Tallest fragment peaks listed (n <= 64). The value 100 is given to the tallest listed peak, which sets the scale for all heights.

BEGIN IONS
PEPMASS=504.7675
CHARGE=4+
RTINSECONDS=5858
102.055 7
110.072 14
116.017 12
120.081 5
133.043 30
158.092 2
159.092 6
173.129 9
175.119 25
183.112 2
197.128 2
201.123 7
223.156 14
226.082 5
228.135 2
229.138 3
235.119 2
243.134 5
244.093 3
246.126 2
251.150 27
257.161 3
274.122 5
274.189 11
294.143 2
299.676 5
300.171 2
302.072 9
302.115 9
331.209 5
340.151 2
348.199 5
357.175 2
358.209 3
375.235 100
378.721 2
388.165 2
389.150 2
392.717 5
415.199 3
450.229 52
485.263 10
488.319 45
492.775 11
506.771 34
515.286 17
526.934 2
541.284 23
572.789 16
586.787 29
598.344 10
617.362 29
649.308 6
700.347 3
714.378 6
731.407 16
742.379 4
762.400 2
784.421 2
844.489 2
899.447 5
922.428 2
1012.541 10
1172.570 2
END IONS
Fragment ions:
y1	175.119
y2	274.189
y3	375.235
y4	488.319
y5	617.362
y6	731.407
y7	844.489
b2	251.150
b3	348.199
b4	485.263
b4^2+	243.134
b5	598.344
b5^2+	299.676
b6	784.421
b6^2+	392.717
b7	899.447
b7^2+	450.229
b8	1012.541
b8^2+	506.771
b9	1172.570
b9^2+	586.787
b11^2+	700.347
y1-17	158.092
y2-17	257.161
y3-17	358.209
y6-17	714.378
a2	223.156
int TV-28	173.129
int TV-18	183.112
int TV	201.123
int NE-18	226.082
int LN	228.135
int PH	235.119
int NE	244.093
int LC(cam)-28	246.126
int LC(cam)	274.122
int LW	300.171
int WD	302.115
int LNE	357.175
int C(cam)LN	388.165
int DLC(cam)	389.150
int LWD	415.199
int PHLWD	649.308
Imm-E	102.055
Imm-H	110.072
Imm-C(cam)	133.043
Imm-W	159.092
Peptide call: HLPHLWDLC(cam)LNEITVR (prob. 0.99)
Formula: C91H142N26O24S
Intensity explained: 83%
Residues whose order the peaks leave open: H1-L2

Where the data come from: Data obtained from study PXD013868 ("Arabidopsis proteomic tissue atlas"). Taxonomy: Arabidopsis thaliana. Sample details: strain: Columbia-0; genotype: wild type. Protein cleavage by trypsin. The measurements used Q Exactive HF as the mass spectrometer and HCD for fragmentation.